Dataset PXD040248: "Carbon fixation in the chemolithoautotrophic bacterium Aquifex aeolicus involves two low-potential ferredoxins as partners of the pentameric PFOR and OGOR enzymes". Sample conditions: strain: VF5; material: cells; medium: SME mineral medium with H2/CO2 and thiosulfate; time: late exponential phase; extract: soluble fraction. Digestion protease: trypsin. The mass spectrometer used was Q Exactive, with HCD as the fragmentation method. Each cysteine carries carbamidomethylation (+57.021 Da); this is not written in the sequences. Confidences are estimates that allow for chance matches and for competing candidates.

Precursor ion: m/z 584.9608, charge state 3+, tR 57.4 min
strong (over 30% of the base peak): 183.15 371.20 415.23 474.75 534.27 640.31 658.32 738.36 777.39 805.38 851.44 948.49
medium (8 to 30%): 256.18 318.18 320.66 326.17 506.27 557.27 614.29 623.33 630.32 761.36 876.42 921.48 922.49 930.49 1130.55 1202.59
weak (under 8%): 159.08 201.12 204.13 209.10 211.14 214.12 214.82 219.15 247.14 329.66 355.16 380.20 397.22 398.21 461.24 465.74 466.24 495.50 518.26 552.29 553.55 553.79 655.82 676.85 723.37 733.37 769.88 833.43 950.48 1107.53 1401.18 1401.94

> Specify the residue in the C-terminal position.
Lysine [K].

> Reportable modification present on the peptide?
Yes. Modification entry: deamidation on N3.

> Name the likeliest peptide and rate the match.
* RVN(deam)GETFPIDAHPNGK (confidence 98%)

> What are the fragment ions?
204.13 [y2] | 318.18 [y3] | 415.23 [y4] | 552.29 [y5] | 623.33 [y6] | 738.36 [y7] | 851.44 [y8] | 948.49 [y9] | 474.75 [y9^2] | 256.18 [b2] | 371.20 [b3] | 557.27 [b5] | 658.32 [b6] | 329.66 [b6^2] | 805.38 [b7] | 1130.55 [b10] | 398.21 [y4-NH3] | 833.43 [y8-H2O] | 930.49 [y9-H2O] | 465.74 [y9-H2O^2] | 466.24 [y9-NH3^2] | 640.31 [b6-H2O] | 320.66 [b6-H2O^2] | 630.32 [a6] | 777.39 [a7] | 183.15 [internal-PI-CO] | 209.10 [internal-AH] | 211.14 [internal-PI] | 326.17 [internal-PID] | 534.27 [internal-PIDAH]

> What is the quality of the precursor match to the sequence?
The deviation from the calculated m/z of 584.9603 is +0.8 ppm.

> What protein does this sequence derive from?
Aldehyde dehydrogenase (aldH1, O66573), residues 116 to 131.